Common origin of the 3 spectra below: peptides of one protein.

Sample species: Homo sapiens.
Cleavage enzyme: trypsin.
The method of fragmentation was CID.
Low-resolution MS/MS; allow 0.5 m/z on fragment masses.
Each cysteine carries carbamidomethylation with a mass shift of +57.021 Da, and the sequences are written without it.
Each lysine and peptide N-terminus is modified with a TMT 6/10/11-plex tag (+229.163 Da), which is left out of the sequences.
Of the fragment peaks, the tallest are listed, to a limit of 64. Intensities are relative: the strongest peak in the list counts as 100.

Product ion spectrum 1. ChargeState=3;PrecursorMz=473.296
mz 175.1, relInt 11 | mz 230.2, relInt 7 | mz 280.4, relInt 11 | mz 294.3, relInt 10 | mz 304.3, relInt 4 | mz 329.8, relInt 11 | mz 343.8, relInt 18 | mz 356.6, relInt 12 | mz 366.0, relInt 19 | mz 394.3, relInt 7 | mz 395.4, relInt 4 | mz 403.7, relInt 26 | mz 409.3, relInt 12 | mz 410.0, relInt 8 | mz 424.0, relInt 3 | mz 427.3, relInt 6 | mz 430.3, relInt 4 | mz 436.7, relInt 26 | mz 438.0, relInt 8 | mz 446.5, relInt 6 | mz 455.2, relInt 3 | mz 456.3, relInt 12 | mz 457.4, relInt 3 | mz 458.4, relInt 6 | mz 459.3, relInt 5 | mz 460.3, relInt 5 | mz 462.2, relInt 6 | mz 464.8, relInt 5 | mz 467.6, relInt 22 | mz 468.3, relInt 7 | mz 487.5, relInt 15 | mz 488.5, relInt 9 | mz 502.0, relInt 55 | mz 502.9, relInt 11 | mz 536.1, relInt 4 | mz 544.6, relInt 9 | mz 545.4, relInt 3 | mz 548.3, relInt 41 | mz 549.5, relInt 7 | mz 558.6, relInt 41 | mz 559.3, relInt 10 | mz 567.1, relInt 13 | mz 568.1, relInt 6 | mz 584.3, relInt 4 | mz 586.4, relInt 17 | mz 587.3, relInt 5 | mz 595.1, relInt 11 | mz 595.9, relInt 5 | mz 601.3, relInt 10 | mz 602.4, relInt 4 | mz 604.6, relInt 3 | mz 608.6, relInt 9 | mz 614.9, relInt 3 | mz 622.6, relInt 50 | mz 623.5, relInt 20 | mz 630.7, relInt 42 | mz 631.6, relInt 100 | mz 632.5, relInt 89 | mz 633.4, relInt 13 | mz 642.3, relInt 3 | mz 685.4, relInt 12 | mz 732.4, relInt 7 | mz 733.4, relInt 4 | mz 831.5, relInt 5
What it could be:
- KVMGQLQR (prob. 0.99)
Annotation: 175.1 [y1] | 294.3 [b1^2] | 343.8 [b2^2] | 409.3 [b3^2] | 438.0 [b4^2] | 467.6 [parent-H2O^3] | 502.0 [b5^2] | 558.6 [b6^2] | 559.3 [a1] | 601.3 [y5] | 602.4 [y5 isotope] | 622.6 [b7^2] | 732.4 [y6] | 733.4 [y6 isotope] | 831.5 [y7]

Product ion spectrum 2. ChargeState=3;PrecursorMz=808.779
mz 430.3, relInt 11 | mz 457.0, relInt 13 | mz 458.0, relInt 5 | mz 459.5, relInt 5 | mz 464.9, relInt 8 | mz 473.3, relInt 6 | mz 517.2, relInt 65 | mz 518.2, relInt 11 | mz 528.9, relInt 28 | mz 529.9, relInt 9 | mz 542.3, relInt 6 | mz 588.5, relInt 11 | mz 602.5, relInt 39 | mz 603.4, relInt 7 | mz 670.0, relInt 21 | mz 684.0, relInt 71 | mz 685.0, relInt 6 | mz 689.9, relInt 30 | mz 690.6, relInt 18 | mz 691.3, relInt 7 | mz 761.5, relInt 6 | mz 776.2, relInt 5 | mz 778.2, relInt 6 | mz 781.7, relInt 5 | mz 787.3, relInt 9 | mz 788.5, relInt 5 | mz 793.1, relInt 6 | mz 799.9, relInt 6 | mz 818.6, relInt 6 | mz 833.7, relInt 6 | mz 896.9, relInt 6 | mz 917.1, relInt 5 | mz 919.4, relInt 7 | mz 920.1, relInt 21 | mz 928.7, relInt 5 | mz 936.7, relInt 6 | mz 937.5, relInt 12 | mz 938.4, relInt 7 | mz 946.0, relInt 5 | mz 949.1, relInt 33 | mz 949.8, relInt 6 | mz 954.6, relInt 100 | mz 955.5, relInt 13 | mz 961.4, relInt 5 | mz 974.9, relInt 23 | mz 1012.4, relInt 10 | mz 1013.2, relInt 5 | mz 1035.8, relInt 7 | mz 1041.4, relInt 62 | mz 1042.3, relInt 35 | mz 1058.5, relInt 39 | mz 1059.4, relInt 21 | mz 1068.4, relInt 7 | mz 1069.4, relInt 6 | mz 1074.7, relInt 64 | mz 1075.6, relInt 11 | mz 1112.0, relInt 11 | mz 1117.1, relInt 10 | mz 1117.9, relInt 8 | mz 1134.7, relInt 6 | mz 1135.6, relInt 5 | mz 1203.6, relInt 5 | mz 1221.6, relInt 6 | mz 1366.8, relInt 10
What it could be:
- DKLLQFYPSLEDPASSR (prob. 0.99)
Annotation: 464.9 [b4^2] | 517.2 [y5] | 518.2 [y5 isotope] | 528.9 [b5^2] | 602.5 [b6^2] | 684.0 [b7^2] | 761.5 [y7] | 776.2 [b9^2] | 928.7 [b4] | 954.6 [b12^2] | 961.4 [y9] | 1058.5 [y10] | 1059.4 [y10 isotope] | 1221.6 [y11] | 1366.8 [b7]

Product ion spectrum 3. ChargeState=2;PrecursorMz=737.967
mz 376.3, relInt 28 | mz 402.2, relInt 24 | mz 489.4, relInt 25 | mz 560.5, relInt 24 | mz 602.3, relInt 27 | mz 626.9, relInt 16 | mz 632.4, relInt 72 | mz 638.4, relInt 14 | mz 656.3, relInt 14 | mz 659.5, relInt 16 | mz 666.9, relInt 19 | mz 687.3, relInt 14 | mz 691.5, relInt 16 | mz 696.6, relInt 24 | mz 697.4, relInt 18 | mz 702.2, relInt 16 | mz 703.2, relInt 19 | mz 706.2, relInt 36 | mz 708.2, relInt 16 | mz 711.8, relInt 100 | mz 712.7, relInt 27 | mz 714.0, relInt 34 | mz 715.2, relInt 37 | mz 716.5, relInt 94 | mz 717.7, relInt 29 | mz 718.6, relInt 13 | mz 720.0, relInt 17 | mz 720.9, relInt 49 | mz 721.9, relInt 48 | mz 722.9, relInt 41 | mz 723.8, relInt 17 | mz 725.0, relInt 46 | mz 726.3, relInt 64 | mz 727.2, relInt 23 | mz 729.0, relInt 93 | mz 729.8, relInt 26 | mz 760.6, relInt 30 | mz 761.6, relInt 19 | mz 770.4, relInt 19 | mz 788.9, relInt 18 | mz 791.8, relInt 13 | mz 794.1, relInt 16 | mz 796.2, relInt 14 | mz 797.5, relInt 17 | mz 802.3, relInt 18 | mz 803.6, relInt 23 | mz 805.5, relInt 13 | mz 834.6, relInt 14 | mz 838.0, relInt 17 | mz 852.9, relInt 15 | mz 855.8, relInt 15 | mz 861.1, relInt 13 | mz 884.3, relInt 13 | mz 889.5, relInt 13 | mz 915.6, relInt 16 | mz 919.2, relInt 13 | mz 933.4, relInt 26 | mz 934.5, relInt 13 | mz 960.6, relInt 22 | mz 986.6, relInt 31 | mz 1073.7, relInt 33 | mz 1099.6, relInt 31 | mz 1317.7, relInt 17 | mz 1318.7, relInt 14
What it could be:
- GDLSLSLALK (prob. 0.99)
Annotation: 376.3 [y1] | 402.2 [b2] | 489.4 [y2] | 560.5 [y3] | 602.3 [b4] | 715.2 [b5] | 729.0 [parent-H2O^2] | 760.6 [y5] | 761.6 [y5 isotope] | 802.3 [b6] | 915.6 [b7] | 960.6 [y7] | 986.6 [b8] | 1073.7 [y8] | 1099.6 [b9]

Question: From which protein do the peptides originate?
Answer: Linker for activation of T-cells family member 2 (LAT2, Q9GZY6).

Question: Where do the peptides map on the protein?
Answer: DKLLQFYPSLEDPASSR (78-94), GDLSLSLALK (162-171), KVMGQLQR (207-214).

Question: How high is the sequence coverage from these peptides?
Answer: 35 of its 243 residues (14%).